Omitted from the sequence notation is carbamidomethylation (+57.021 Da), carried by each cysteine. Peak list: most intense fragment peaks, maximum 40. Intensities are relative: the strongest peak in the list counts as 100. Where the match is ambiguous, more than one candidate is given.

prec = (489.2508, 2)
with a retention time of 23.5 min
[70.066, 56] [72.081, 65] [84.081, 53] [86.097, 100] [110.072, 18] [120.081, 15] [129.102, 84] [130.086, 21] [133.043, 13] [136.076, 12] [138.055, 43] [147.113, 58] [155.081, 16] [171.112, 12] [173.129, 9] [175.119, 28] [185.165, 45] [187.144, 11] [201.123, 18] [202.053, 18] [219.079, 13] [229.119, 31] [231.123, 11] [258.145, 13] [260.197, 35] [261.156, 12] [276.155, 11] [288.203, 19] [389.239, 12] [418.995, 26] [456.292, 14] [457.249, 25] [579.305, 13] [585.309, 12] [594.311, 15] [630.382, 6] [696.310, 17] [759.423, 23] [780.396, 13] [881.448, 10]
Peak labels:
- y1, 147.11
- y2, 276.16
- y3, 389.24
- y5, 630.38
- y6, 759.42
- b2, 219.08
- y1-H2O, 129.10
- y1-NH3, 130.09
- y2-H2O, 258.15
- b2-CH4SO, 155.08
- imm K-NH3, 84.08
- imm L/I, 86.10
Proposed sequence: AM[Oxidation]EQILEK
Reliability: 0.99
PTMs: oxidation on M2; Calculated mass: 976.4899 Da; Bond coverage: 5 of 7; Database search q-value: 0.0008; Protein match: NADP-dependent oxidoreductase domain-containing protein (A0A7M6W5M5); Protein's organism: Nasonia vitripennis

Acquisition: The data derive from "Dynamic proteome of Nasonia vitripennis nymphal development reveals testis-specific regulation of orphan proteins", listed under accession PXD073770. Species: Nasonia vitripennis. The digestion used trypsin. Run on Q Exactive HF.